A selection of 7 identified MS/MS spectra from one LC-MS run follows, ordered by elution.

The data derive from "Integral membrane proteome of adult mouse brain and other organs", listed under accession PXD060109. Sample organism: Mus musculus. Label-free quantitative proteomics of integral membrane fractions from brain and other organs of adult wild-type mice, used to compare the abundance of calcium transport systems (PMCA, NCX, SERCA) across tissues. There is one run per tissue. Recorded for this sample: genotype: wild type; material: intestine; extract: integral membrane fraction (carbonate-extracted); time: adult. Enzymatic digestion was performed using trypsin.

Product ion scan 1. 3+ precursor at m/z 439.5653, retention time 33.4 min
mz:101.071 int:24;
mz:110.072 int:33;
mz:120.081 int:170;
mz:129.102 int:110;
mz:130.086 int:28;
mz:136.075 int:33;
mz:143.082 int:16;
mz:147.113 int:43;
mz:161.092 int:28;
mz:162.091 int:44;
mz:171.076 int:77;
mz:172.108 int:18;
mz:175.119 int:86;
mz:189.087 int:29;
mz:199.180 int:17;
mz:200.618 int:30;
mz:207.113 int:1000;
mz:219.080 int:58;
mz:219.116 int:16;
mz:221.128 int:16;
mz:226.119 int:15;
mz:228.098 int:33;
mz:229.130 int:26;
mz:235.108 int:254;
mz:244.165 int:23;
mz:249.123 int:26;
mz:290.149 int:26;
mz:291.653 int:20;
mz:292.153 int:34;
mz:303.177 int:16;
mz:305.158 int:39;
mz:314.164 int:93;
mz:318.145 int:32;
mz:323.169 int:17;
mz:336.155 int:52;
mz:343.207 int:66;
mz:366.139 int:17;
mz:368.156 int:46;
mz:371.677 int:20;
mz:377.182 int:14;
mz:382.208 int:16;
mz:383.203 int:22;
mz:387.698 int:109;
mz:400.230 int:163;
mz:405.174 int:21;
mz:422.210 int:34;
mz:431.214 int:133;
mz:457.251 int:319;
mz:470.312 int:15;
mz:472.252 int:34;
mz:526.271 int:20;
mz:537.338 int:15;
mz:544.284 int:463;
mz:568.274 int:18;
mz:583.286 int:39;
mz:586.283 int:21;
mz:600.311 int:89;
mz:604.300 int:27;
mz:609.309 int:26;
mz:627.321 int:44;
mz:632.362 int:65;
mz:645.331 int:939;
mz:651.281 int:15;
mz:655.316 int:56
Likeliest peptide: DKTASTIQEPAR (strong, 90%)
PTMs: none | Share of listed intensity explained: 9%
Peak labels: 175.12 = y1+, 343.21 = y3+, 172.11 = y3++, 472.25 = y4+, 600.31 = y5+, 604.30 = b6+, 229.13 = y2-NH3+, 583.29 = y5-NH3+, 291.65 = y5-H2O++, 226.12 = b2-H2O+, 586.28 = b6-H2O+, 101.07 = immonium Q
Probable second peptide in the scan: SFTSGPGAR (2+, m/z 440.22): 235.11 = b2+, 303.18 = y3+, 336.16 = b3+, 400.23 = y4+, 457.25 = y5+, 544.28 = y6+, 645.33 = y7+

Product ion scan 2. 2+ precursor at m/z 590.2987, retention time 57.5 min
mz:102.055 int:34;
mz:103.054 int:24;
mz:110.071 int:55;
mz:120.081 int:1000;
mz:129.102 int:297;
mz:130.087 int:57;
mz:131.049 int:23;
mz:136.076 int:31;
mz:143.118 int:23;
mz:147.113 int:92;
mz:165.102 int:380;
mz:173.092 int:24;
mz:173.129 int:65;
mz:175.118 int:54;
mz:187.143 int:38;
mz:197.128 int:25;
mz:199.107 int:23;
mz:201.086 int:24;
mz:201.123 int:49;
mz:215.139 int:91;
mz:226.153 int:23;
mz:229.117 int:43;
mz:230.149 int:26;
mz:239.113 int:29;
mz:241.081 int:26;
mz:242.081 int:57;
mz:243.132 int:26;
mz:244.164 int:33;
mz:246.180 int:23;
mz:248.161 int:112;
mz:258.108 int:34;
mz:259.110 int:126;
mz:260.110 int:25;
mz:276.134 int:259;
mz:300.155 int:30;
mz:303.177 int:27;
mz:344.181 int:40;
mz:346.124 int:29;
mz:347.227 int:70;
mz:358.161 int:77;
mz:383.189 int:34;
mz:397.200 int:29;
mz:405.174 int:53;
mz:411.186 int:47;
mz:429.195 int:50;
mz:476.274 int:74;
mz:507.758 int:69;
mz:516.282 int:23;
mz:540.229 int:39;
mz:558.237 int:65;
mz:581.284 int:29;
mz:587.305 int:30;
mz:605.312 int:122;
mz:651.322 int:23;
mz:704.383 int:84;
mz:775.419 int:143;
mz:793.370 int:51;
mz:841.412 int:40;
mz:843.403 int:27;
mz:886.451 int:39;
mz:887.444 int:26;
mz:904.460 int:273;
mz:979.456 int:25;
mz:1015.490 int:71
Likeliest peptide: FQEAVEEVTK (very strong, 99%)
PTMs: none | Share of listed intensity explained: 69%
Peak labels: 147.11 = y1+, 248.16 = y2+, 347.23 = y3+, 476.27 = y4+, 605.31 = y5+, 704.38 = y6+, 775.42 = y7+, 904.46 = y8+, 276.13 = b2+, 405.17 = b3+, 129.10 = y1-H2O+, 130.09 = y1-NH3+, 230.15 = y2-H2O+, 587.31 = y5-H2O+, 344.18 = y6-NH3++, 886.45 = y8-H2O+, 887.44 = y8-NH3+, 507.76 = y9-H2O++, 259.11 = b2-NH3+, 173.09 = internal-EA-CO, 173.13 = internal-VT-CO, 201.09 = internal-EA, 201.12 = internal-VT, 229.12 = internal-VE, 258.11 = internal-QE, 300.16 = internal-EAV, 358.16 = internal-VEE, 429.20 = internal-EAVE, 102.06 = immonium E, 120.08 = immonium F

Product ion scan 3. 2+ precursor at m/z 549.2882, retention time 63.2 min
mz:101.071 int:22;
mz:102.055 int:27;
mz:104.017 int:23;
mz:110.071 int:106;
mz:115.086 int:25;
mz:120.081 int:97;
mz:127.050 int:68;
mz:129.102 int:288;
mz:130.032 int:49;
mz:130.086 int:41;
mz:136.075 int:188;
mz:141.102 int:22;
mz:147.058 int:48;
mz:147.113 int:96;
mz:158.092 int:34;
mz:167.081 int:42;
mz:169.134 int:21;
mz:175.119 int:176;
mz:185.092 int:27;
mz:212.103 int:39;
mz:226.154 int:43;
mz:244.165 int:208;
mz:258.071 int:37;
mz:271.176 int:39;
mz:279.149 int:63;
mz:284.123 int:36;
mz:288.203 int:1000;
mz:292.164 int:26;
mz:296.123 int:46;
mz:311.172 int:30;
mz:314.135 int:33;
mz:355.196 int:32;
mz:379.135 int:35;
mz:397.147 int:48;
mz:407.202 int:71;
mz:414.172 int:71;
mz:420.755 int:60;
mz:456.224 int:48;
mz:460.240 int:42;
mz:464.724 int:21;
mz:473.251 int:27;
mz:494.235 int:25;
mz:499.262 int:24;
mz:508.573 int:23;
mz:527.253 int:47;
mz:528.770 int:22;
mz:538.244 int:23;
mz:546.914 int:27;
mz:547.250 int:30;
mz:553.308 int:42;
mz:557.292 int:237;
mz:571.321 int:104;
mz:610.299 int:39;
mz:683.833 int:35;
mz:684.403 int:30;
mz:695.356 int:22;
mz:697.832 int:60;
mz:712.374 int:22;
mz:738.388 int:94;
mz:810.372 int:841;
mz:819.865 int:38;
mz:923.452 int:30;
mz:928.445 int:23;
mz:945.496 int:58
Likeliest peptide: RPGTDPGELR (strong, 85%)
PTMs: none | Share of listed intensity explained: 46%
Peak labels: 175.12 = y1+, 288.20 = y2+, 571.32 = y5+, 527.25 = b5+, 810.37 = b8+, 923.45 = b9+, 158.09 = y1-NH3+, 271.18 = y2-NH3+, 553.31 = y5-H2O+, 499.26 = a5+, 284.12 = internal-PGE, 296.12 = internal-TDP-H2O, 314.14 = internal-TDP, 102.06 = immonium E

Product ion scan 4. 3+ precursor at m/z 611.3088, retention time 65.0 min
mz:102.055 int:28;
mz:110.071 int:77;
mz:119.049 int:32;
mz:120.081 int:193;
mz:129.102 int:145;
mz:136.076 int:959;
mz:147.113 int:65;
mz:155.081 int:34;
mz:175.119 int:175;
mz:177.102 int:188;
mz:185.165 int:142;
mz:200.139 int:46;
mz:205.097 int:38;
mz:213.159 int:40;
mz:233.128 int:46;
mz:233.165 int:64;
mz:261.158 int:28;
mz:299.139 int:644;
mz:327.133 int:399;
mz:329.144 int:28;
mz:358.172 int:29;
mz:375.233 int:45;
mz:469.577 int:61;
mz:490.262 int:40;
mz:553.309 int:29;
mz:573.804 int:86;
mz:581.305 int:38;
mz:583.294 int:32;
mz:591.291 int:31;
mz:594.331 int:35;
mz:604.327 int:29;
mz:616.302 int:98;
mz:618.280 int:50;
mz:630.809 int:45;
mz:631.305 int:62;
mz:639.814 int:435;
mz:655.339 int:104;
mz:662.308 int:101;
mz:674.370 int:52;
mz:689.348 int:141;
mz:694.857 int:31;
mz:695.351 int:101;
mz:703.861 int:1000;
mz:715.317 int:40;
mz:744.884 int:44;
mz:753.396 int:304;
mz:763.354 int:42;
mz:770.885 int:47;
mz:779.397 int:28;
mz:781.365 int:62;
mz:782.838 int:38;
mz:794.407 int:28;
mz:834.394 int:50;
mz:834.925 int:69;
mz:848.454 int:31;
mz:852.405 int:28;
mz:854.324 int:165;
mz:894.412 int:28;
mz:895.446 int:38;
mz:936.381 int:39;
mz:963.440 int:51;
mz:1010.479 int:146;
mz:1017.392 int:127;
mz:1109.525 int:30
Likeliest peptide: YYVPYGGPRPESYRK (very strong, 99%)
PTMs: none | Share of listed intensity explained: 57%
Peak labels: 147.11 = y1+, 553.31 = y4+, 779.40 = y6+, 573.80 = y10++, 655.34 = y11++, 703.86 = y12++, 469.58 = y12+++, 753.40 = y13++, 834.93 = y14++, 327.13 = b2+, 129.10 = y1-H2O+, 694.86 = y12-H2O++, 695.35 = y12-NH3++, 744.88 = y13-NH3++, 631.31 = b11-H2O++, 834.39 = b14-H2O++, 299.14 = a2+, 155.08 = internal-GP, 102.06 = immonium E, 136.08 = immonium Y

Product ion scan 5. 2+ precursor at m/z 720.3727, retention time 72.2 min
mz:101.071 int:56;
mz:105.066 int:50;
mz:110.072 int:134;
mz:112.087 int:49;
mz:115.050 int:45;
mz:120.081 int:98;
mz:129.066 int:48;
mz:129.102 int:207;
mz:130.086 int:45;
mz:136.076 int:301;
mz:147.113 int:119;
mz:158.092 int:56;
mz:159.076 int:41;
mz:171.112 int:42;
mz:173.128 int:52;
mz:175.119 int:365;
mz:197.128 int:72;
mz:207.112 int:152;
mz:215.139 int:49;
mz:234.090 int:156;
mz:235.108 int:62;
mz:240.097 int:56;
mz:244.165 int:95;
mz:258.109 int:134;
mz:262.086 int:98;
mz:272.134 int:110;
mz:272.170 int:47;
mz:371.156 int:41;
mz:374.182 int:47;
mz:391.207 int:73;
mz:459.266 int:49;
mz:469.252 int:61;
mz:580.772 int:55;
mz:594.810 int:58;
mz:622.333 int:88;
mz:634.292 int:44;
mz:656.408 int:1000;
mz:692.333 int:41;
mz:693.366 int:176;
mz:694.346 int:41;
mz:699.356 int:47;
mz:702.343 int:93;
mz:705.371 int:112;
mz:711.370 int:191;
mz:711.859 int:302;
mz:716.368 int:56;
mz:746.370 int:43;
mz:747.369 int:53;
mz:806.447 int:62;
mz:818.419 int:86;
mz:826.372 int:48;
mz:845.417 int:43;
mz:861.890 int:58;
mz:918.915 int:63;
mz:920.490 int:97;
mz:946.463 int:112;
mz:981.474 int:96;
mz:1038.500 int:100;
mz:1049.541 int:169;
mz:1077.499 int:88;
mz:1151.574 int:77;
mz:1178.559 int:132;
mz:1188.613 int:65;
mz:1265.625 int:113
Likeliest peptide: SFRENIAYGLNR (very strong, 99%)
PTMs: none | Share of listed intensity explained: 47%
Peak labels: 175.12 = y1+, 459.27 = y4+, 622.33 = y5+, 693.37 = y6+, 806.45 = y7+, 920.49 = y8+, 1049.54 = y9+, 235.11 = b2+, 391.21 = b3+, 634.29 = b5+, 747.37 = b6+, 818.42 = b7+, 981.47 = b8+, 1038.50 = b9+, 1151.57 = b10+, 1265.63 = b11+, 158.09 = y1-NH3+, 272.13 = y2-NH3+, 1188.61 = y10-NH3+, 594.81 = y10-NH3++, 374.18 = b3-NH3+, 207.11 = a2+, 711.37 = p-H2O++, 711.86 = p-NH3++, 171.11 = internal-GL, 112.09 = immonium R-NH3, 120.08 = immonium F, 136.08 = immonium Y

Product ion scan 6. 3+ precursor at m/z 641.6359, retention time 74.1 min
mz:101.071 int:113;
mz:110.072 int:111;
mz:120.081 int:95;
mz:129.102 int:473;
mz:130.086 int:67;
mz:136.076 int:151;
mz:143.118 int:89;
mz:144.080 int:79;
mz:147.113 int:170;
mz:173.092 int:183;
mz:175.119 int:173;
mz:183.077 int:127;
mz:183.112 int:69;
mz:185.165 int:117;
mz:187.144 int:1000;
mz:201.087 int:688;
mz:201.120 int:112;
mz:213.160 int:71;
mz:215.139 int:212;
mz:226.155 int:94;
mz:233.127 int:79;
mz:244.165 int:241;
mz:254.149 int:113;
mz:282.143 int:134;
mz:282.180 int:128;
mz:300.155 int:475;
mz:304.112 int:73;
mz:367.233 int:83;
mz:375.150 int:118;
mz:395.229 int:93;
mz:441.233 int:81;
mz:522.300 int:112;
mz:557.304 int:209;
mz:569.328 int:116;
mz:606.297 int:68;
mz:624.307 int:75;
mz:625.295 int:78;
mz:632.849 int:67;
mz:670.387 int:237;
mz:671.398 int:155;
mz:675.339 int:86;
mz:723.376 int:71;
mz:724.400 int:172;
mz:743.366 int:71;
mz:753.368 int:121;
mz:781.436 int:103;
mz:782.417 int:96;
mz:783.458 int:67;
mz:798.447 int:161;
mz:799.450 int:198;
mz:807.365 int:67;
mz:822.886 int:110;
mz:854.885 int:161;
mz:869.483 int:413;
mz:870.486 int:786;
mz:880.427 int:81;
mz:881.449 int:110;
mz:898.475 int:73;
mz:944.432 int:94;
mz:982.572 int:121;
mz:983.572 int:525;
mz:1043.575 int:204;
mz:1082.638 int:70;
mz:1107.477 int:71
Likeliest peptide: TLSTDAVQYHLQM(ox)EDR (strong, 90%)
PTMs: oxidation on M13 | Share of listed intensity explained: 23%
Peak labels: 175.12 = y1+, 807.37 = y6+, 944.43 = y7+, 1107.48 = y8+, 854.89 = y14++, 215.14 = b2+, 743.37 = y6-CH4SO+, 880.43 = y7-CH4SO+, 822.89 = y14-CH4SO++, 606.30 = b11-H2O++, 187.14 = a2+, 101.07 = immonium Q, 110.07 = immonium H, 136.08 = immonium Y
Probable second peptide in the scan: EAVIAQISSHVK (2+, m/z 641.36): 147.11 = y1+, 201.09 = b2+, 300.16 = b3+, 557.30 = y5+, 670.39 = y6+, 798.45 = y7+, 869.48 = y8+, 982.57 = y9+

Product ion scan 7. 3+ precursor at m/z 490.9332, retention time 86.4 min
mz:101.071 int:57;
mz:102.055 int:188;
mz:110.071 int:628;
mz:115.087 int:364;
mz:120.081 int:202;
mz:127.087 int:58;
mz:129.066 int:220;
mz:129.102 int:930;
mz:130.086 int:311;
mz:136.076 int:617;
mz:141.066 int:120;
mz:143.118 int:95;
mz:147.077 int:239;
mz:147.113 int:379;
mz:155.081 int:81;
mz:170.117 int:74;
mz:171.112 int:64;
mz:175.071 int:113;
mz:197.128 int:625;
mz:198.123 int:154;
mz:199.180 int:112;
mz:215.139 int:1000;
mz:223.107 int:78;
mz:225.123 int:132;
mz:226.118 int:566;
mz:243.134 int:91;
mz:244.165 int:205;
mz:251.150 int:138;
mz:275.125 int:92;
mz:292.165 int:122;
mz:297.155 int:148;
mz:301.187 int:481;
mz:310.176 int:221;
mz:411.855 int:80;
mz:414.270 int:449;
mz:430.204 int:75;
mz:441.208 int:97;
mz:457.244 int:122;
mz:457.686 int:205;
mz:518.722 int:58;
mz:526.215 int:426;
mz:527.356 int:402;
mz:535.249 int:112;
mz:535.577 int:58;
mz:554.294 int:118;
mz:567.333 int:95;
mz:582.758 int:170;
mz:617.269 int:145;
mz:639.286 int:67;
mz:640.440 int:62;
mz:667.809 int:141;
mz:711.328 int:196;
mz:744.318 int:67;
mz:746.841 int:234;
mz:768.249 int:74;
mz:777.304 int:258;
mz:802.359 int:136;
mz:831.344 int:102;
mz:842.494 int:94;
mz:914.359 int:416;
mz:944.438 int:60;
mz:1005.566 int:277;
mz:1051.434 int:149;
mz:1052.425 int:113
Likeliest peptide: SSYKYDSLLLGPK (very strong, 99%)
PTMs: none | Share of listed intensity explained: 35%
Peak labels: 147.11 = y1+, 244.17 = y2+, 301.19 = y3+, 414.27 = y4+, 527.36 = y5+, 640.44 = y6+, 842.49 = y8+, 1005.57 = y9+, 567.33 = y10++, 175.07 = b2+, 744.32 = b6+, 831.34 = b7+, 944.44 = b8+, 129.10 = y1-H2O+, 130.09 = y1-NH3+, 147.08 = a2+, 136.08 = immonium Y